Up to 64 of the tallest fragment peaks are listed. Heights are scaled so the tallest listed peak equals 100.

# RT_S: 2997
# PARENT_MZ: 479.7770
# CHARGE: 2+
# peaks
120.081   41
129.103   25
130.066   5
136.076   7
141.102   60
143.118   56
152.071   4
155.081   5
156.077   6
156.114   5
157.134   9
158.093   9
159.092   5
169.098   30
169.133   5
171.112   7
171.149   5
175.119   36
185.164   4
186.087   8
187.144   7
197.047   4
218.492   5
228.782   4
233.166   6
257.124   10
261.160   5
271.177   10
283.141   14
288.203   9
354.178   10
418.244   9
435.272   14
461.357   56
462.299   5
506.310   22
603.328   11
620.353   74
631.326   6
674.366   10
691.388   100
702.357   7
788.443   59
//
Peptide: GLPANAFLR
Confidence: 99%
Formula: C44H71N13O11 | Intensity explained: 77% | Bond coverage: 7 of 8 | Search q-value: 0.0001 | Observed mass: 957.539 Da | Residues the ladder does not order: G1-L2
Annotation:
ion	m/z
y1	175.119
y2	288.203
y3	435.272
y4	506.310
y5	620.353
y6	691.388
y7	788.443
b2	171.112
y1-NH3	158.093
y2-NH3	271.177
y3-NH3	418.244
y5-NH3	603.328
y6-NH3	674.366
a2	143.118
int. PA-CO	141.102
int. PA	169.098
int. AN	186.087
int. FL-CO	233.166
int. ANA	257.124
int. FL	261.160
int. PAN	283.141
int. PANA	354.178
F immonium	120.081

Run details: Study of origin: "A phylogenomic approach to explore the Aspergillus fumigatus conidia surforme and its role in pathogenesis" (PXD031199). Recorded for this sample: material: conidial surface peptides (trypsin shaving); medium: potato dextrose agar. Cleaved with trypsin. The measurements were made on Q Exactive HF.